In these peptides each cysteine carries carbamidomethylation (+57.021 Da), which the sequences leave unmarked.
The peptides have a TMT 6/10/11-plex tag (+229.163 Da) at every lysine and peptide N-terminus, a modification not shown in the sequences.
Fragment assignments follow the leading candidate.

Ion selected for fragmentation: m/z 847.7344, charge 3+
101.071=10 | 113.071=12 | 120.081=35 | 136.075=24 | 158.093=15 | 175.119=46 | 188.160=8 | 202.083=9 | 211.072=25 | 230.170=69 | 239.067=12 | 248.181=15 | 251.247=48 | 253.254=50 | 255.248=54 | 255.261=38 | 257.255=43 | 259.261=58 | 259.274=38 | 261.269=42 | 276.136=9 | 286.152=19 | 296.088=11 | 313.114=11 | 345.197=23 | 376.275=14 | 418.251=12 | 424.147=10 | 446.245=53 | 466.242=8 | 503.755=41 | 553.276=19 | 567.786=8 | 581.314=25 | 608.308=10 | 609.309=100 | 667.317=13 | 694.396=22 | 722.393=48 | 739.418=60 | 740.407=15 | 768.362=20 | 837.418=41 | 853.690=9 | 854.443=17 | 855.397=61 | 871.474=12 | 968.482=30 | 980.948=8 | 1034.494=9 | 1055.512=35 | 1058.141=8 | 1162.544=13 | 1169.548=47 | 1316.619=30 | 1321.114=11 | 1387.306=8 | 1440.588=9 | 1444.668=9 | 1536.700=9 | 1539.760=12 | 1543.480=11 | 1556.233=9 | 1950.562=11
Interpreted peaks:
175.119 y(1) +R
466.242 y(3) +YQ
553.276 y(4) +S
667.317 y(5) +N
768.362 y(6) +T
855.397 y(7) +S
968.482 y(8) +L
1055.512 y(9) +S
1169.548 y(10) +N
1316.619 y(11) +F
345.197 b(1) +D
446.245 b(2) +T
609.309 b(3) +Y
722.393 b(4) +I
158.093 y(1)-NH3
286.152 y(2)-NH3
418.251 a(2)
581.314 a(3)
694.396 a(4)
202.083 int NS
276.136 int QF
101.071 imm. Q
120.081 imm. F
136.075 imm. Y
230.170 tag ion
Proposed sequence: DTYINM(ox)GGQFNSLSTNSYQR
Confidence in the match: 0.99
Modified residues: oxidation on M6 | Precursor mass error: +0.4 ppm | Matched intensity: 48% | Protein match: VWFD domain-containing protein (MGAL_10B092382A, A0A8B6HNF8) | Position in protein: 2397-2416 | Species: Mytilus galloprovincialis | Neutral mass: 2540.181 Da | Residues whose order the peaks leave open: N5-Q9, Y18-Q19

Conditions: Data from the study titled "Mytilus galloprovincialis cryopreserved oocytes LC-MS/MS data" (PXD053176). Sample origin: Mytilus galloprovincialis. Conditions of this sample: material: oocytes; multiplexed conditions: seawater control, DMSO 1.5 M, ethylene glycol 1.5 M, each cryoprotectant with flash freezing or monitored slow freezing; fraction: 4. enzyme=trypsin. These spectra were measured on LTQ Orbitrap Elite.